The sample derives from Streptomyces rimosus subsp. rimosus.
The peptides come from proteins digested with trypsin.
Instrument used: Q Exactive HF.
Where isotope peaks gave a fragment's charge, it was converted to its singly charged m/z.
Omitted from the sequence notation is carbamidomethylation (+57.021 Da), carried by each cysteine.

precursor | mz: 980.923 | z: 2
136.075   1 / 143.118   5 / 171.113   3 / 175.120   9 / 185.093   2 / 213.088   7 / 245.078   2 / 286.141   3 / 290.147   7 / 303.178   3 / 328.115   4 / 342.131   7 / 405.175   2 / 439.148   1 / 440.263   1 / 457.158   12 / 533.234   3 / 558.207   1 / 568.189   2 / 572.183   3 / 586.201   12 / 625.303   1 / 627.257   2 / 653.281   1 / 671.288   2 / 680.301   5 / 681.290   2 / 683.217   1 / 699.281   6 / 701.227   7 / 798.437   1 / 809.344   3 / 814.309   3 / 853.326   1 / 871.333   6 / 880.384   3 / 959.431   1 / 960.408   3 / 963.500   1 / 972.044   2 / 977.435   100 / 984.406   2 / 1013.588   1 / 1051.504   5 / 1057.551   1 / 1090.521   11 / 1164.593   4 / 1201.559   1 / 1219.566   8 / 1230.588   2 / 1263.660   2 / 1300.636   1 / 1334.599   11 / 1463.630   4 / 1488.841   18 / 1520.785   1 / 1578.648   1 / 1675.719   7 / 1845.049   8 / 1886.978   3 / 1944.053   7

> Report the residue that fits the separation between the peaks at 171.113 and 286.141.
The observed gap, 115.028, agrees with the residue mass of aspartate (D), 115.027.

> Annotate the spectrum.
- y1 +R, 175.120
- y2 +D, 290.147
- y3 +D, 405.175
- y4 +Q, 533.234
- y5 +F, 680.301
- y6 +E, 809.344
- y7 +A, 880.384
- y8 +P, 977.435
- y9 +I, 1090.521
- y10 +E, 1219.566
- y11 +D, 1334.599
- y12 +E, 1463.630
- y13 +D, 1578.648
- y14 +P, 1675.719
- b2 +GI, 171.113
- b3 +D, 286.141
- b6 +PDE, 627.257
- b8 +DE, 871.333
- y8-H2O, 959.431
- y8-NH3, 960.408
- y10-H2O, 1201.559
- b8-H2O, 853.326
- a2, 143.118
- int(DP-CO), 185.093
- int(DP), 213.088
- int(DE), 245.078
- int(DPD), 328.115
- int(PDE), 342.131
- int(DPDE), 457.158
- int(PDEDE), 586.201
- int(PDEDEI), 699.281

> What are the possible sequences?
GIDPDEDEIPAEFQDDR
How sure: 99%

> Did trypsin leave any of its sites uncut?
None present.